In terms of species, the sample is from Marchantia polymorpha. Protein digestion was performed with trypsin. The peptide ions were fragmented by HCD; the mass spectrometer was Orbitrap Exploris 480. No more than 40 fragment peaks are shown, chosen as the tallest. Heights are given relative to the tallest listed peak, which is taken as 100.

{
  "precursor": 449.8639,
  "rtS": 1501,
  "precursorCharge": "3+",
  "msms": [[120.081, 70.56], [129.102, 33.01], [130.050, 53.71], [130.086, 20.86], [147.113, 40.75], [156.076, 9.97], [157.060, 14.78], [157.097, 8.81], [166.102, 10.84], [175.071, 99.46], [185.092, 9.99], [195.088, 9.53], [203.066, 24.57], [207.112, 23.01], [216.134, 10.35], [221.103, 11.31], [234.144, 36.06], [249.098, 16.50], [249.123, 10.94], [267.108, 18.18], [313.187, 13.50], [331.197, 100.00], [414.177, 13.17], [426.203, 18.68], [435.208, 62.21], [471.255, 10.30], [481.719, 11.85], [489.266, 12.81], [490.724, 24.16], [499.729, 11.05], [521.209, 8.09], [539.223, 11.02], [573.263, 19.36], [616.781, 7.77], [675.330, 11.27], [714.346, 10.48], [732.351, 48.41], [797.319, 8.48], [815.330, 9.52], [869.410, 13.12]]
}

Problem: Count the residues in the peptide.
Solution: The peptide is 13 residues long.

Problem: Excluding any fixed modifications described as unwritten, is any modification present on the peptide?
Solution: No, none to report.

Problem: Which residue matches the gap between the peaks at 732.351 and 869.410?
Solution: For a gap of 137.059, the match is histidine (H), with residue mass 137.059.

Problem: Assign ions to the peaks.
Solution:
imm. F: 120.08
y1-H2O: 129.10
y1-NH3: 130.09
y1: 147.11
y3-H2O++: 157.10
y3++: 166.10
a2: 175.07
PS internal: 185.09
HG internal: 195.09
b2: 203.07
y2-H2O: 216.13
y2: 234.14
EH-H2O internal: 249.10
EH internal: 267.11
y3-H2O: 313.19
y3: 331.20
FEH internal: 414.18
y9-H2O++: 426.20
y9++: 435.21
y5-H2O: 471.26
y5: 489.27
y10-H2O++: 490.72
y10++: 499.73
y11++: 573.26
y12++: 616.78
y7: 675.33
y8-H2O: 714.35
y8: 732.35
y9: 869.41

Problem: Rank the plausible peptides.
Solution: DSFEHGGEGTPSK
How sure: 99%
Could also be: none

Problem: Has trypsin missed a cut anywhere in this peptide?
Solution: None.

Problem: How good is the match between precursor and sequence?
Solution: Calculated m/z: 449.8652; error: -3.0 ppm.

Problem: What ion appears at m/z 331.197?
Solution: That peak, m/z 331.197, is y3: the last 3 residues (PSK), charge 1+.

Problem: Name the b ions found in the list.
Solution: b2.